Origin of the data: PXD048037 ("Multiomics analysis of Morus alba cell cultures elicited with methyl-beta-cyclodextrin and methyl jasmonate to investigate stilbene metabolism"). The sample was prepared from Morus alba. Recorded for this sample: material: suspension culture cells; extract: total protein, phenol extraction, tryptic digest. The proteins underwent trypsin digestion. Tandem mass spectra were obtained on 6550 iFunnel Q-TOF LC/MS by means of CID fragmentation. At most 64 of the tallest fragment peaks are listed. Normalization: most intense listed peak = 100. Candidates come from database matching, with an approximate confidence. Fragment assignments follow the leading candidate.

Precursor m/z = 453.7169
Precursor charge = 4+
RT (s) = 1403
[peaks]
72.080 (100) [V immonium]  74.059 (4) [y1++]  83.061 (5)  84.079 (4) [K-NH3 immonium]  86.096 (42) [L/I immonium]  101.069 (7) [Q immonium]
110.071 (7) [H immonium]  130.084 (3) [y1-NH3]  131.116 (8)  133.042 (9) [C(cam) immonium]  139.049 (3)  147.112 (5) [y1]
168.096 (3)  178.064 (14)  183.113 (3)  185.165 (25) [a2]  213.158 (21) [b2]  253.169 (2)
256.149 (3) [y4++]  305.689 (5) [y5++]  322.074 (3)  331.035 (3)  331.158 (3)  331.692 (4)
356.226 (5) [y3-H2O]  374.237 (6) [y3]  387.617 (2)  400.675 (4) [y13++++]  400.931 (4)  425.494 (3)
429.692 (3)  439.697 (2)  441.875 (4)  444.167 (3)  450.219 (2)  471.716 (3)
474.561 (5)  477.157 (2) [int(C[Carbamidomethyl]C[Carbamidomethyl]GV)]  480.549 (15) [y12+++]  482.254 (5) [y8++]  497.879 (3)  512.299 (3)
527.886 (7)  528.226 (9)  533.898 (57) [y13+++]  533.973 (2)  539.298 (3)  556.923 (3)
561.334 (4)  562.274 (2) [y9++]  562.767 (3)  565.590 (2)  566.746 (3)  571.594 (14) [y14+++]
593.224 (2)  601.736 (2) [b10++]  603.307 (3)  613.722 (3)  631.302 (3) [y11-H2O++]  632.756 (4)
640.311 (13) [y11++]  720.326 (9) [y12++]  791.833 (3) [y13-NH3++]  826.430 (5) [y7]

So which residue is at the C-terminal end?
K = lysine.

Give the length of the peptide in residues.
A total of 15 residues.

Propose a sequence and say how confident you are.
VLC[Carbamidomethyl]C[Carbamidomethyl]GVC[Carbamidomethyl]HTDVHQVK
Probability correct: 99%